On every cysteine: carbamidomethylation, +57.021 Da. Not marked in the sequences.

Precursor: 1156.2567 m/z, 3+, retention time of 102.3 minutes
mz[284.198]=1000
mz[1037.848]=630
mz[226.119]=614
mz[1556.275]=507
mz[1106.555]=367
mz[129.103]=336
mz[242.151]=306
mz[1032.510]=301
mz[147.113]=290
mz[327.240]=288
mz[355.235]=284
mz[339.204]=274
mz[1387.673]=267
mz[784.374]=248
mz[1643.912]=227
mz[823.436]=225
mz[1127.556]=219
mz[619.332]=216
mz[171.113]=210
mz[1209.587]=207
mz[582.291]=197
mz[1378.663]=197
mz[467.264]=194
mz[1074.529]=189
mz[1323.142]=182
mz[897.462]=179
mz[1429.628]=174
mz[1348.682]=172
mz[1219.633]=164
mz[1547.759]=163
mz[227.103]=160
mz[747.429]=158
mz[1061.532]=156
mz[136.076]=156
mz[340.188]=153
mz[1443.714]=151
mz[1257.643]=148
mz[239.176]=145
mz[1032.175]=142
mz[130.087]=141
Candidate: LGLAPQIQDLYGKVDFTEEEINNMKTELEK with an M+1 precursor, fairly high, 90%
PTMs: none
Formula: C153H245N37O52S
Explained intensity: 67%
Bonds covered: 12 of 29
Neutral mass: 3465.748 Da (M+1 peak)
Peak annotations: 147.113 y1, 619.332 y5, 747.429 y6, 1106.555 y9, 1219.633 y10, 1348.682 y11, 1127.556 y19^2, 1323.142 y22^2, 1443.714 y24^2, 1556.275 y26^2, 1061.532 y27^3, 171.113 b2, 284.198 b3, 355.235 b4, 129.103 y1-H2O, 130.087 y1-NH3, 1378.663 y23-NH3^2, 1547.759 y26-NH3^2, 327.240 a4, 226.119 int. PQ, 242.151 int. QI, 339.204 int. PQI, 467.264 int. PQIQ, 582.291 int. PQIQD, 136.076 immonium Y

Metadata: Taxon: Homo sapiens. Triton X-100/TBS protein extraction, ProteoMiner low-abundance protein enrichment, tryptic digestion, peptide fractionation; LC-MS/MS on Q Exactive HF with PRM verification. Conditions of this sample: material: bladder tissue; method: LC-MS/MS, Q Exactive HF. The digesting enzyme was trypsin. The experiment used HCD for fragmentation.